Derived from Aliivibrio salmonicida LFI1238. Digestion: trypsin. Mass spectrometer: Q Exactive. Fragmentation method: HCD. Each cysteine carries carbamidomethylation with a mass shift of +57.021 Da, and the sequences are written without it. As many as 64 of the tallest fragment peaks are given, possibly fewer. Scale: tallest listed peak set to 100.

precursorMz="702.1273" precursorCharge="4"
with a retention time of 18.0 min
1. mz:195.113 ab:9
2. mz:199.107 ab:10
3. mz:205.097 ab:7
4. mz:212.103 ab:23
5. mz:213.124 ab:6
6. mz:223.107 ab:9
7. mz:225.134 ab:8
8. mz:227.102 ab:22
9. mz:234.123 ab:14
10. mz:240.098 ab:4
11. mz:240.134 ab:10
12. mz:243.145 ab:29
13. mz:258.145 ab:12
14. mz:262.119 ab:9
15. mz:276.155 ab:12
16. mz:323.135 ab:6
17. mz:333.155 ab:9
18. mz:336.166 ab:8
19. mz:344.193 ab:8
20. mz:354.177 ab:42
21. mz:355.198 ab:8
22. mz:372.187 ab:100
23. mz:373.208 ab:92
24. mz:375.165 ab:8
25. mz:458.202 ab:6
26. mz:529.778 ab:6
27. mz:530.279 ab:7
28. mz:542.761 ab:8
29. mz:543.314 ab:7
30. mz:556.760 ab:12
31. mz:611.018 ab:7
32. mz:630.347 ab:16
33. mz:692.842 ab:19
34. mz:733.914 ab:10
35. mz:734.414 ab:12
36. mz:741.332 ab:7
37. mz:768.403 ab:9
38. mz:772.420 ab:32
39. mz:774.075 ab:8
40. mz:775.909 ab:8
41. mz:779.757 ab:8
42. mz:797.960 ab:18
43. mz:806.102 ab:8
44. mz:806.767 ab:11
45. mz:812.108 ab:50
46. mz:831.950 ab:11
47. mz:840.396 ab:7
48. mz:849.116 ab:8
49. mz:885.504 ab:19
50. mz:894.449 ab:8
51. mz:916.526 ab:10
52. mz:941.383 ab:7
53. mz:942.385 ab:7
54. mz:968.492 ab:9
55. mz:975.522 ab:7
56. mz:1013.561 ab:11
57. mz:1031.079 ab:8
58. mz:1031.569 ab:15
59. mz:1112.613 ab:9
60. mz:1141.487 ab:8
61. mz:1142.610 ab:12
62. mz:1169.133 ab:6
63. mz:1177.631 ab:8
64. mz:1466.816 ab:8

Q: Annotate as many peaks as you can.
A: y2 (276.155), y3 (373.208), y5 (543.314), y6 (630.347), y8 (772.420), y9 (885.504), y10 (1013.561), y11 (1142.610), y14 (1466.816), y14(2+) (733.914), y15(2+) (797.960), y17(3+) (611.018), y22(2+) (1169.133), y22(3+) (779.757), y23(3+) (812.108), b3 (243.145), b4 (372.187), b11(2+) (556.760), b15(2+) (768.403), b23(3+) (774.075), y2-18 (258.145), y3-18 (355.198), b3-18 (225.134), b4-18 (354.177), a4 (344.193), internal EP-28 (199.107), internal PN (212.103), internal EP (227.102), internal PNY (375.165), y14(2+) iso1 (734.414)

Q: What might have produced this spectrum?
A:
#1 GGKEPNYSAAHVKPVKEQLAASGLPEK: 99%

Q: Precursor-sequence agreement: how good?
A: The theoretical m/z is 702.1278, which gives an error of -0.7 ppm.

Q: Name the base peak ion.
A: That's b4 at m/z 372.187, in other words the first 4 residues (GGKE), charge 1+.

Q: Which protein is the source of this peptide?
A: Phospho-2-dehydro-3-deoxyheptonate aldolase (aroG, B6ER72), residues 234 to 260.